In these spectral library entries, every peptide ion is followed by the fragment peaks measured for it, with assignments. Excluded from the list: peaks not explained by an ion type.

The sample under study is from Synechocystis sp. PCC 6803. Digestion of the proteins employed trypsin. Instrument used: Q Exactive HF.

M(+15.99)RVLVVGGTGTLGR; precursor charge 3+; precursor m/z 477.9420
232.1412 5 "y2"
322.1786 11 "y7-H2O²⁺"
345.2233 6 "y3"
503.2924 32 "y5"
516.2966 38 "b4"
551.3672 21 "b5-CH4SO"
587.3694 8 "a5"
615.3656 100 "b5"
661.3609 9 "y7"
700.3740 39 "y8-H2O"
718.3828 49 "y8"
799.4412 7 "y9-H2O"
817.4518 6 "y9"
P(correct): 99%

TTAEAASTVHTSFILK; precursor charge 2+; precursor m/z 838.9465
110.0711 13 "Imm-H"
129.1020 19 "y1-H2O"
130.0862 26 "y1-NH3"
147.1128 75 "y1"
173.0927 21 "int(TA)"
175.1078 25 "a2"
185.0919 82 "b2-H2O"
201.0867 17 "int(AE)"
203.1025 66 "b2"
256.1288 74 "b3-H2O"
260.1964 71 "y2"
272.1238 31 "int(AEA)"
274.1393 23 "b3"
403.1825 18 "b4"
474.2220 24 "b5"
527.2471 20 "b6-H2O"
637.8599 21 "y12²⁺"
708.4244 44 "y6"
737.8964 22 "y14²⁺"
845.4856 75 "y7"
944.5571 26 "y8"
1045.6021 30 "y9"
1114.6237 16 "y10-H2O"
1132.6367 100 "y10"
1203.6720 67 "y11"
1274.7074 30 "y12"
1417.6887 19 "b14"
P(correct): 99%

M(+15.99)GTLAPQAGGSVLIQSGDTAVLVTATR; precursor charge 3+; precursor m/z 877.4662
216.0979 14 "int(QS)"
306.1111 20 "b3"
448.2527 30 "y4"
472.2222 19 "b5-H2O"
490.2327 52 "b5"
547.3196 24 "y5"
660.4020 80 "y6"
759.4690 48 "y7"
830.5076 53 "y8"
931.5558 28 "y9"
969.4445 24 "b11-H2O"
987.4507 16 "b11"
1046.5731 13 "y10"
1068.5159 15 "b12-H2O"
1086.5259 21 "b12"
1103.6019 59 "y11"
1190.6392 100 "y12"
1199.5903 16 "b13"
1300.6718 17 "y13-H2O"
1301.6741 23 "y13-NH3"
1318.6871 67 "y13"
1431.7629 18 "y14"
P(correct): 99%